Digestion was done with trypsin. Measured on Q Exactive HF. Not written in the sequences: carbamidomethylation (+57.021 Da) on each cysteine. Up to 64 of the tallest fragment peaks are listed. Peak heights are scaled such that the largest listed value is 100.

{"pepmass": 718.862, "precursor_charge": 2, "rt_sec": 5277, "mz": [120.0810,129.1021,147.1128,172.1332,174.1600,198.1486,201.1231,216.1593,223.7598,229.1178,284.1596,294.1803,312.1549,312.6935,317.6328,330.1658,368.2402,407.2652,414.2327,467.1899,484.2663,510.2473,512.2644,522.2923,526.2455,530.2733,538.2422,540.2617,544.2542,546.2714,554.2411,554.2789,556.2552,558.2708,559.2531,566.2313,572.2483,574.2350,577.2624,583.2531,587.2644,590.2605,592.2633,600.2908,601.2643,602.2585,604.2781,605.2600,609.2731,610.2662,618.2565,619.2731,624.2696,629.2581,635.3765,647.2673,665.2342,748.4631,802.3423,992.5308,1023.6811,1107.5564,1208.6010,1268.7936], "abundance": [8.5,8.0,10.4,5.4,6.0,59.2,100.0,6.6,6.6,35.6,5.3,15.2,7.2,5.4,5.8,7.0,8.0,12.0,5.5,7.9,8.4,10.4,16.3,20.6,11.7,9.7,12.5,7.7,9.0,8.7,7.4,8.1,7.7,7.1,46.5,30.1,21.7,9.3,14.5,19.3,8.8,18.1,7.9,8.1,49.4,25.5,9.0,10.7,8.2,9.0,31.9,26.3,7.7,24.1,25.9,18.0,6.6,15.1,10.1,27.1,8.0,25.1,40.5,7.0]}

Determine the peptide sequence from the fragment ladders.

The precursor sits at m/z 718.862 with charge 2+, so the neutral mass is 1435.709 Da.

We read the y series from the C-terminus, starting from water plus a proton (19.018):
y1 147.1128: +128.0950 = K
y2 294.1803: +147.0675 = F
y3 407.2652: +113.0849 = L/I
y4 522.2923: +115.0271 = D
y5 635.3765: +113.0842 = L/I
y6 748.4631: +113.0866 = L/I
y8 992.5308: +244.0677 = tentatively D + E, order unknown
y9 1107.5564: +115.0256 = D
y10 1208.6010: +101.0446 = T
Last y ion to whole peptide (MH+): 228.12 = tentatively D + L/I, or E + V, order unknown

The b-ion series, read from the N-terminus, with a start of 1.007 (one proton):
b2 229.1178: +228.1105 = tentatively D + L/I, or E + V, or M + P, order unknown
b3 330.1658: +101.0480 = T
b? 802.3423: +472.1765 = an unresolved gap

Combined: <228.1105>TD<244.0677>LLDLFK. These steps give only the mass of each gap. Mass does not tell L from I, so L stands for either.

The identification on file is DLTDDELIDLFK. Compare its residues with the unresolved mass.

DL accounts for the 228.1105 gap (calc. 228.111).
DE accounts for the 244.0677 gap (calc. 244.070).
The whole peptide comes to 1435.708 Da, against 1435.709 measured.

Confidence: confident, 99%
Explained peaks: 147.1128 = y(1), 294.1803 = y(2), 407.2652 = y(3), 522.2923 = y(4), 635.3765 = y(5), 748.4631 = y(6), 992.5308 = y(8), 1107.5564 = y(9), 554.2789 = y(9)^2, 1208.6010 = y(10), 229.1178 = b(2), 330.1658 = b(3), 802.3423 = b(7), 129.1021 = y(1)-18, 312.1549 = b(3)-18, 201.1231 = a(2), 120.0810 = imm F